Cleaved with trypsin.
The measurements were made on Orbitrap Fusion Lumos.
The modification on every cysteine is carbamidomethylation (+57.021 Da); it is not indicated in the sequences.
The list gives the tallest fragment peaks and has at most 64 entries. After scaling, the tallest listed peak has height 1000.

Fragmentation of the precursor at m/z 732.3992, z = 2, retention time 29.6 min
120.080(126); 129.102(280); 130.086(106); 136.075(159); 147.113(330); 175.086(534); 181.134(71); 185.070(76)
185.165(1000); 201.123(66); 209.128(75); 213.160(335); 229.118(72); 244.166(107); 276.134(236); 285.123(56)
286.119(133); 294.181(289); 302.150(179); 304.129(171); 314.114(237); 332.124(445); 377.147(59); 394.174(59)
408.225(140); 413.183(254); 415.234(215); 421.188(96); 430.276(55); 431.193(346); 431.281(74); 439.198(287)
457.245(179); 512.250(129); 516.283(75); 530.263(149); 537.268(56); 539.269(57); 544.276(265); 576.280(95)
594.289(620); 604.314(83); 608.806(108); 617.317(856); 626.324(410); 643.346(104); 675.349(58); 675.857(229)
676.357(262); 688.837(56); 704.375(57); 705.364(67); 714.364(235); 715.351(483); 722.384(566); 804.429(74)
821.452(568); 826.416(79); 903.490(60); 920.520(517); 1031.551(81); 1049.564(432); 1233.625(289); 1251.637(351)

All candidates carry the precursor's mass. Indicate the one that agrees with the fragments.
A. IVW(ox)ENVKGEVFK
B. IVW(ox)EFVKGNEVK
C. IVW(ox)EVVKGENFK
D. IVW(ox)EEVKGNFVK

The answer is C. Matched b and y ion counts: 10 for A, 9 for B, 16 for C and 9 for D.

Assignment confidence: probable
Annotated peaks: a_2 = 185.165 | y_10-H2O++ = 617.317 | y_5 = 594.289 | y_7 = 821.452 | y_6 = 722.384 | y_8 = 920.520 | internal W(ox)E = 332.124 | y_9 = 1049.564 | y_10++ = 626.324 | y_10 = 1251.637 | internal VW(ox)E = 431.193 | b_2 = 213.160 | y_1 = 147.113 | y_10-H2O = 1233.625 | y_2 = 294.181 | y_1-H2O = 129.102 | b_4 = 544.276 | y_11++ isotope = 676.357 | internal VW(ox)E-H2O = 413.183 | internal W(ox)E-H2O = 314.114 | y_11++ = 675.857 | b_3 = 415.234 | internal VW(ox) = 302.150 | internal W(ox)E-CO = 304.129 | internal VW(ox)EV = 530.263 | y_3 = 408.225 | imm(F) = 120.080 | y_1-NH3 = 130.086 | b_5 = 643.346 | y_5-H2O = 576.280 | y_9-H2O = 1031.551 | y_9-H2O++ = 516.283 | y_7-NH3 = 804.429 | internal EV = 229.118 | internal EV-CO = 201.123 | y_8-NH3 = 903.490 | y_6-H2O = 704.375 | y_4 = 537.268